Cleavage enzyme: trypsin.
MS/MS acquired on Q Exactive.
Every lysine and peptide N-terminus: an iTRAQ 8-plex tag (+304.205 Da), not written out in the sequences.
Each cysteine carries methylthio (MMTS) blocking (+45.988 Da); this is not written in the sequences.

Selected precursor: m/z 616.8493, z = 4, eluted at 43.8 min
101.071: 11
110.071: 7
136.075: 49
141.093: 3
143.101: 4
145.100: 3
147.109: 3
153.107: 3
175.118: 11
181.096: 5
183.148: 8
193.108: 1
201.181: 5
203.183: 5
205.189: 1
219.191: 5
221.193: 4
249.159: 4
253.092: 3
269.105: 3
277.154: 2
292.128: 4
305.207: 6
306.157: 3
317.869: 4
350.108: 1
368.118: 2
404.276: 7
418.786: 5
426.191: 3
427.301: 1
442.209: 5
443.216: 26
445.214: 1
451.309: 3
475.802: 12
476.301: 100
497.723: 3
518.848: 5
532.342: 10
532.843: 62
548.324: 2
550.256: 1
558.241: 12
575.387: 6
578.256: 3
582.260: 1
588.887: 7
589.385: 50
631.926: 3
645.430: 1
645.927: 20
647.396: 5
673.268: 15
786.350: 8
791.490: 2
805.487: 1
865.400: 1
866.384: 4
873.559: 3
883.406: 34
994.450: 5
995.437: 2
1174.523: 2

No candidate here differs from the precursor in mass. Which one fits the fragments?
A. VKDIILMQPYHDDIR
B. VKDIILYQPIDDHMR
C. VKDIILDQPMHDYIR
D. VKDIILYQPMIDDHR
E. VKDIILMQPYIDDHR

The answer is VKDIILYQPIDDHMR, option B. Matched b and y ions stand at 7 for A, 15 for B, 7 for C, 11 for D and 7 for E.

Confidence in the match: confident, 99%
Ions assigned: 101.071 imm. Q | 110.071 imm. H | 136.075 imm. Y | 175.118 y1 | 249.159 internal-LY-28 | 253.092 internal-DH | 269.105 internal-HM | 277.154 internal-LY | 292.128 internal-YQ | 306.157 y2 | 368.118 internal-DDH | 404.276 b1 | 418.786 b2^2+ | 426.191 y3-17 | 442.209 y7^2+ | 443.216 y3 | 476.301 b3^2+ | 497.723 y8-17^2+ | 532.843 b4^2+ | 558.241 y4 | 578.256 internal-PIDDH | 589.385 b5^2+ | 645.927 b6^2+ | 673.268 y5 | 786.350 y6 | 791.490 b8^2+ | 865.400 y7-18 | 866.384 y7-17 | 883.406 y7 | 994.450 y8-17 | 1174.523 y9